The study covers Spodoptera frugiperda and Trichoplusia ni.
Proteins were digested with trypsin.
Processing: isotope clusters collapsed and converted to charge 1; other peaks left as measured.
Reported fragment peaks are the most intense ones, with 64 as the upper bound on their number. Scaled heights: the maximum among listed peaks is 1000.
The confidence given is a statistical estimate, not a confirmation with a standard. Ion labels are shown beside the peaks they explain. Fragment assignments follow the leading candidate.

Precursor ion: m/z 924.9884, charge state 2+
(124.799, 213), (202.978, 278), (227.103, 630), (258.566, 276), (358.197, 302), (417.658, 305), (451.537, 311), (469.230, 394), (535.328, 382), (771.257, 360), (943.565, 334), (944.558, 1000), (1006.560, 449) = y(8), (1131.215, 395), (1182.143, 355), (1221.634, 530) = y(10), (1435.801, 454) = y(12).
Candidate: NGLETLSQLIVYDDIR
Certainty: possible
Observed mass: 1847.962 Da